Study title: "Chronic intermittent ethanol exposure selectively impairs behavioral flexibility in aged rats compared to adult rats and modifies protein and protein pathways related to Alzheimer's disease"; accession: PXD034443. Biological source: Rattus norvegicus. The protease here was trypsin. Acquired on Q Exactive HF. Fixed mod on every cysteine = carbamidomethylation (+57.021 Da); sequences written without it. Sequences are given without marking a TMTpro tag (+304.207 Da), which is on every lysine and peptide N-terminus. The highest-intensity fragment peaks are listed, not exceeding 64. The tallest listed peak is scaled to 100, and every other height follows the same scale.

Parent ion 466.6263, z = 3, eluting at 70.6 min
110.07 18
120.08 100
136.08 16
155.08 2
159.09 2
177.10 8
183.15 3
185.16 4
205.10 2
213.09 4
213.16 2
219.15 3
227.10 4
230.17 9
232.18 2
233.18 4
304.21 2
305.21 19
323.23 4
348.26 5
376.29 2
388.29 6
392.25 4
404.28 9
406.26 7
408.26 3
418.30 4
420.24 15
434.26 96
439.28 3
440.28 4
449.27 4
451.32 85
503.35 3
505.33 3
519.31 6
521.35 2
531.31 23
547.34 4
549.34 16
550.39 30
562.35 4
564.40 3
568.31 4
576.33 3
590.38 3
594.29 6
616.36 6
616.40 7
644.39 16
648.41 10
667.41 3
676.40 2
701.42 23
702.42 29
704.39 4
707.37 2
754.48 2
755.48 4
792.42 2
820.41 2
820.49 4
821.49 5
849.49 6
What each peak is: 120.08 imm F | 177.10 int(GF-CO) | 205.10 int(GF) | 305.21 intact tag | 406.26 a1+ | 434.26 b1+ | 451.32 y1+ | 531.31 b2+ | 550.39 y2+ | 616.40 a3+ | 644.39 b3+ | 701.42 b4+ | 754.48 y4+
Putative peptide: EPLGFVK (0.99)
Intensity explained: 60% | Cleavages seen: 6 of 6 | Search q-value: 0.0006 | Organism: Rattus norvegicus | Residues the ladder does not order: none